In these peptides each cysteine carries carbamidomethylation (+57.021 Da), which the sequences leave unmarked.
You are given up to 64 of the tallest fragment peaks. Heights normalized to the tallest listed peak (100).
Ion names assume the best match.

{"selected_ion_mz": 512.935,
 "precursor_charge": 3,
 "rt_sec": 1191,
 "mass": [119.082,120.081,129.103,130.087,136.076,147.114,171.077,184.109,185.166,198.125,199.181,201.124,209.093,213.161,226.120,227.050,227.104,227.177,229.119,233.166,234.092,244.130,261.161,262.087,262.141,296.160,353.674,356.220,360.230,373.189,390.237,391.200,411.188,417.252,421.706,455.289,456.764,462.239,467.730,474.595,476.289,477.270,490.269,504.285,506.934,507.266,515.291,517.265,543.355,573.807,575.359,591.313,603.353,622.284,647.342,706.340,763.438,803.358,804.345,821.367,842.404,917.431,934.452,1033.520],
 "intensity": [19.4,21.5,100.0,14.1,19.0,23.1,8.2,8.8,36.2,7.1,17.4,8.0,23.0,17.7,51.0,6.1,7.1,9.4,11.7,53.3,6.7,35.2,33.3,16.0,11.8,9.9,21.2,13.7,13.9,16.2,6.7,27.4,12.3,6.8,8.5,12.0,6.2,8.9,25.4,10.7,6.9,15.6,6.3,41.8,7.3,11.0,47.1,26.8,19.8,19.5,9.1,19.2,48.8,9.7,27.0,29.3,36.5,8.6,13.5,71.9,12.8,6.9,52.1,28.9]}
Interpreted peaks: 120.081 [imm F] | 129.103 [y1-18] | 130.087 [y1-17] | 147.114 [y1] | 185.166 [internal IV-28] | 201.124 [internal LD-28] | 213.161 [internal IV] | 226.120 [b2-18] | 227.104 [b2-17] | 229.119 [internal LD] | 233.166 [internal FI-28] | 244.130 [b2] | 261.161 [internal FI] | 262.141 [y2] | 296.160 [y5^2] | 353.674 [y6^2] | 360.230 [internal FIV] | 373.189 [b3-18] | 390.237 [y3] | 391.200 [b3] | 411.188 [y7^2] | 467.730 [y8^2] | 474.595 [y12^3] | 476.289 [a4] | 477.270 [y4] | 504.285 [b4] | 506.934 [prec-18^3] | 507.266 [prec-17^3] | 517.265 [y9^2] | 573.807 [y10^2] | 575.359 [a5] | 591.313 [y5] | 603.353 [b5] | 647.342 [y11^2] | 706.340 [y6] | 803.358 [y7-18] | 804.345 [y7-17] | 821.367 [y7] | 917.431 [y8-17] | 934.452 [y8] | 1033.520 [y9]
Rank 1: DKFIVLDDNSKDK (confidence 99%)
Molecular formula: C67H109N17O24 | Theoretical neutral mass: 1535.7831 Da | Backbone bonds with an ion: 12 of 12 | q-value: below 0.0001 | Measured neutral mass: 1535.783 Da

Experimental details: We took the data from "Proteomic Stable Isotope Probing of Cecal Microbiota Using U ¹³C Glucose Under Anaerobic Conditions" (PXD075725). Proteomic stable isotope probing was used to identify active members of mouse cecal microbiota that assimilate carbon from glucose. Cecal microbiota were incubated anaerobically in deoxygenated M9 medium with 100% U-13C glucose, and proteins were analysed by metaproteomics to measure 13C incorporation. Sample conditions: organism: mouse cecal microbiota; treatment: 100% U-13C glucose labelling; medium: deoxygenated M9 medium with 0.3 g/L sodium thioglycolate; setting: anaerobic incubation. For digestion, trypsin was used. Acquisition: HCD on Orbitrap Fusion Lumos.